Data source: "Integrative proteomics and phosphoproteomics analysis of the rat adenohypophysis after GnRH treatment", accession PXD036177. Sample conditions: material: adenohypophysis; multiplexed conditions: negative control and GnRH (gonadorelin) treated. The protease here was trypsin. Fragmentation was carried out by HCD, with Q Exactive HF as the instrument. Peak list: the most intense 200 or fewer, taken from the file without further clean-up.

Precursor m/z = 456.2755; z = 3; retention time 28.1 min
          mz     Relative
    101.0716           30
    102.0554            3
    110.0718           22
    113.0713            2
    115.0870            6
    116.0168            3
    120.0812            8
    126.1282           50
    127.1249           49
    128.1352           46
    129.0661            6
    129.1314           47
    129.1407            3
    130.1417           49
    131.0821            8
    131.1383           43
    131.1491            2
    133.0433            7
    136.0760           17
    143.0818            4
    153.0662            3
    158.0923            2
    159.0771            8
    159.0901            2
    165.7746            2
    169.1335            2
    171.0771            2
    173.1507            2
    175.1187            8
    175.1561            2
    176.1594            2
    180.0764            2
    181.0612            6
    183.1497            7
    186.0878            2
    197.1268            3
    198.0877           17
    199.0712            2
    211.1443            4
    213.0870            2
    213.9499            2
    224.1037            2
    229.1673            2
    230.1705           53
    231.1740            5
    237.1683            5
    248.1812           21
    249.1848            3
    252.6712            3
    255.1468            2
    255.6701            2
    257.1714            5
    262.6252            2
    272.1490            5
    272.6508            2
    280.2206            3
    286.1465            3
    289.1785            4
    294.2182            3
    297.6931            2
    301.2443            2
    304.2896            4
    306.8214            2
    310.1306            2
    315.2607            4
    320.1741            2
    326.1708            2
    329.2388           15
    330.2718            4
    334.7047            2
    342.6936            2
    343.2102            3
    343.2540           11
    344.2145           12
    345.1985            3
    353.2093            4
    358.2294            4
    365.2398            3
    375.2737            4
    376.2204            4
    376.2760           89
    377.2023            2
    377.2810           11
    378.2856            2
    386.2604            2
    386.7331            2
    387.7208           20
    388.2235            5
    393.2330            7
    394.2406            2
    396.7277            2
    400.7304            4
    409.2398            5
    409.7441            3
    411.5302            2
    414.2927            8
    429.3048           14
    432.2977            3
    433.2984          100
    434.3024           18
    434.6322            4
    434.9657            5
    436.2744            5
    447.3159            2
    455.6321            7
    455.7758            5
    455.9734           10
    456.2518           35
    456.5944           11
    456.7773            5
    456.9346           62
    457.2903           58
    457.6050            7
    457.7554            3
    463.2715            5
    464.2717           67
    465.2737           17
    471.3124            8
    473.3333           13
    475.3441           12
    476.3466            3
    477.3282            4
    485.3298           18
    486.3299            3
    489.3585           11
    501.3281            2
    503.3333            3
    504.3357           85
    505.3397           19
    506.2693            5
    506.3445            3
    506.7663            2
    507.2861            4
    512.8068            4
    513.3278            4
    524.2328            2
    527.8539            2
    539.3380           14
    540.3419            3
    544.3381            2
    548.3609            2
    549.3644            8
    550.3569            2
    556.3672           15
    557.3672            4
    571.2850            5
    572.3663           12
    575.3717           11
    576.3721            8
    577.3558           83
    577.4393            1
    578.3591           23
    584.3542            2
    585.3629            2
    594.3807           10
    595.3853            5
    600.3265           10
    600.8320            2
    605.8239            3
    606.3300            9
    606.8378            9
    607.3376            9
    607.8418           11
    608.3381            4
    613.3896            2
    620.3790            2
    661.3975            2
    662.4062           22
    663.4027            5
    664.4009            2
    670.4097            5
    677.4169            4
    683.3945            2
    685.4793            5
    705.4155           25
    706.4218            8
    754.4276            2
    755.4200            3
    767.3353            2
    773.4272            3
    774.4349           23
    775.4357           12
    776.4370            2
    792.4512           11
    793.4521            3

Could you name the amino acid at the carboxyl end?
Lysine, i.e. K.

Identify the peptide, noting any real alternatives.
[+229.1629]-YALQSAAGK[+229.1629] (confident, 99%)

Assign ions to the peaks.
immonium Q (101.0716) | int(AA-28) (115.0870) | tag reporter (126.1282) | tag reporter (127.1249) | tag reporter (128.1352) | int(AG) (129.0661) | tag reporter (129.1314) | tag reporter (129.1407) | tag reporter (130.1417) | int(SA-28) (131.0821) | tag reporter (131.1383) | tag reporter (131.1491) | immonium Y (136.0760) | int(AA) (143.0818) | int(SA) (159.0771) | cleaved tag (230.1705) | cleaved tag M+1 (231.1740) | y3^2 (252.6712) | a1 (365.2398) | y1 (376.2760) | y1 M+1 (377.2810) | y1 M+2 (378.2856) | y6-18^2 (386.7331) | b1 (393.2330) | y2 (433.2984) | y2 M+1 (434.3024) | a2 (436.2744) | b2 (464.2717) | b2 M+1 (465.2737) | y3 (504.3357) | y3 M+1 (505.3397) | y3 M+2 (506.3445) | a3 (549.3644) | y4 (575.3717) | y4 M+1 (576.3721) | b3 (577.3558) | b3 M+1 (578.3591) | y5 (662.4062) | a4 (677.4169) | b4 (705.4155) | b4 M+1 (706.4218) | b5-18 (774.4349) | b5-18 M+1 (775.4357) | b5-18 M+2 (776.4370) | b5 (792.4512) | b5 M+1 (793.4521)

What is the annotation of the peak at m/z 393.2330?
The signal at m/z 393.2330 corresponds to b1, namely the first residue (Y), charge 1+.